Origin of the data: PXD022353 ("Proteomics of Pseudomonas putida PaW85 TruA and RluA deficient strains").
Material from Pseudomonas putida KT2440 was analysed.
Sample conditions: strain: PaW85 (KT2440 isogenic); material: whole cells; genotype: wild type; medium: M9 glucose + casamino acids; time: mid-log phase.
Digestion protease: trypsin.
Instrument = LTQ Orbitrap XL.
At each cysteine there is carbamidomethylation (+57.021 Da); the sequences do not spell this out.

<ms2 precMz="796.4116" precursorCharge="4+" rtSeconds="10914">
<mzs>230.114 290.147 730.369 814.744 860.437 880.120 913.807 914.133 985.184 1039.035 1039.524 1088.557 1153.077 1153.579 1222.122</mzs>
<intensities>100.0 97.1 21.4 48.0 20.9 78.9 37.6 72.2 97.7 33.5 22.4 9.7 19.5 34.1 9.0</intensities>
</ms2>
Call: TQTLTPVHEVNSGVFLAHATIYRELDDR [90%]
Mods: none
Chemical formula: C140H220N40O45
Calculated mass: 3181.6156 Da
Intensity explained: 85%
Backbone bonds with an ion: 10 of 27
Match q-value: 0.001
Protein: Acylneuraminate cytidylyltransferase (PP_1790, Q88LY6)
Location: 166-193
Taxon: Pseudomonas putida
Neutral mass: 3181.617 Da
Residues whose order the peaks leave open: T1-Q2, T3-L4, P6-V7, N11-V14, F15-L16, A17-D26, D27-R28
Labelled peaks: 290.15 [y2] | 730.37 [y12^2+] | 860.44 [y14^2+] | 1039.04 [y18^2+] | 1088.56 [y19^2+] | 1153.08 [y20^2+] | 814.74 [y21^3+] | 880.12 [y23^3+] | 913.81 [y24^3+] | 985.18 [y26^3+] | 230.11 [b2] | 1153.58 [y20^2+ iso1]